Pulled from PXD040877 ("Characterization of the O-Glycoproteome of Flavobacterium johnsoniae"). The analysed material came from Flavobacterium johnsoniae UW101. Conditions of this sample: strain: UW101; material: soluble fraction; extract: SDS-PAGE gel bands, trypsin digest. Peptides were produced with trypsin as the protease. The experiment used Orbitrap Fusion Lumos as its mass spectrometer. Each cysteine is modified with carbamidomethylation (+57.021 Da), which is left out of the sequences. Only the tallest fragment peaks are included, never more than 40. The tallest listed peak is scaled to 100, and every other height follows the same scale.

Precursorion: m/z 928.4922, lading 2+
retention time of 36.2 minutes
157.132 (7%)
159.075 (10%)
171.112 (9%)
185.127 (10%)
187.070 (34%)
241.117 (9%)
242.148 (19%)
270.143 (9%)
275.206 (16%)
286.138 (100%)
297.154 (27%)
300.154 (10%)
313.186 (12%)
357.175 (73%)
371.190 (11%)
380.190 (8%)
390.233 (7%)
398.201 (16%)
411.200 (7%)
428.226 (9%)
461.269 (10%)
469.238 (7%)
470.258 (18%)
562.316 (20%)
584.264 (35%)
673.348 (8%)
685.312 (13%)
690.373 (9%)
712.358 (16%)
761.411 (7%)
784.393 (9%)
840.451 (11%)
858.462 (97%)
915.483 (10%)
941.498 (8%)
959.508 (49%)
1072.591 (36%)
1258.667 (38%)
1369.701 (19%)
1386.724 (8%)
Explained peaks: y2 +KK (275.206); y3 +D (390.233); y4 +A (461.269); y5 +T (562.316); y6 +Q (690.373); y7 +A (761.411); y8 +P (858.462); y9 +T (959.508); y10 +L (1072.591); y11 +W (1258.667); y12 +Q (1386.724); b2 +DA (187.070); b3 +V (286.138); b4 +A (357.175); b5 +L (470.258); b7 +QW (784.393); y6-NH3 (673.348); y8-H2O (840.451); y9-H2O (941.498); y12-NH3 (1369.701); a2 (159.075); AL-CO internal (157.132); AV internal (171.112); AL internal (185.127); LQ internal (242.148); TPA internal (270.143); PAQ internal (297.154); ALQ internal (313.186); TPAQ internal (398.201); LQW internal (428.226); PAQTA internal (469.238); PAQTAD internal (584.264)
Suggested sequence: DAVALQWLTPAQTADKK
Probability: 0.99
Mods: none
Matched intensity: 90%
Backbone bonds with an ion: 14 of 16
From protein: Aminopeptidase N (Fjoh_1551, A5FJN6)
Species: Flavobacterium johnsoniae